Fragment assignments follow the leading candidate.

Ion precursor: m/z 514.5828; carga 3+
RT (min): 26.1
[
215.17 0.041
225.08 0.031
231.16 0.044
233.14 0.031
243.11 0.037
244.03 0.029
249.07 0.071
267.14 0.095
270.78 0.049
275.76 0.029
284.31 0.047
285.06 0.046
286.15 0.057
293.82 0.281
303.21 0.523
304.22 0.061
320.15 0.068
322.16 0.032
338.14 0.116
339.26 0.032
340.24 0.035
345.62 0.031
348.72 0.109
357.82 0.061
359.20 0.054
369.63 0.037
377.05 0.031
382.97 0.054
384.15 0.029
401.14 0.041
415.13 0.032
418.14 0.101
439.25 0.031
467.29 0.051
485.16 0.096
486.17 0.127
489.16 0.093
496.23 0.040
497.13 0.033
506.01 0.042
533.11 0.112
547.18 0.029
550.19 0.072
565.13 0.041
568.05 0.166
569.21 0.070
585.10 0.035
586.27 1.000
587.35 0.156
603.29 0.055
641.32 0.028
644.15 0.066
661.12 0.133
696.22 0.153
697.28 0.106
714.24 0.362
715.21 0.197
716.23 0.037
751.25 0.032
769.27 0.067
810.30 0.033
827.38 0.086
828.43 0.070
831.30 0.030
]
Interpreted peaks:
| m/z | ion |
|---|---|
| 249.07 | b2-H2O |
| 267.14 | b2 |
| 286.15 | y2-NH3 |
| 293.82 | b5++ or y5++ |
| 303.21 | y2 |
| 320.15 | b3-H2O |
| 338.14 | b3 |
| 348.72 | b6-H2O++ |
| 401.14 | y3-NH3 |
| 418.14 | y3 |
| 485.16 | b4 |
| 489.16 | y4 |
| 586.27 | y5 or b5 |
| 714.24 | b6 |
| 715.21 | b6 isotope |
| 827.38 | b7 |
Sequence: EHAFTQIEPADQR [0.99]
Modified residues: none | Monoisotopic mass: 1540.7270 Da | Error: -0.3 ppm | Share of listed intensity explained: 55% | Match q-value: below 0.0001 | Taxon: Bacillus subtilis | Stretches of unproven order: E1-H2, T5-Q6, E8-P9, Q12-R13

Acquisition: Species sampled: Bacillus subtilis subsp. subtilis NCIB 3610 = ATCC 6051 = DSM 10. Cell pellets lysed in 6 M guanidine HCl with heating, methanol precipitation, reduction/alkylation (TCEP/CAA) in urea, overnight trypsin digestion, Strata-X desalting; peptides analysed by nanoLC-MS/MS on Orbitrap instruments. Sample details: strain: NCIB 3610; material: pellicle biofilm cells; time: 32 h. The proteins had been digested by trypsin. Peptides were fragmented with HCD. Expect fragment mass errors of up to 0.5 m/z.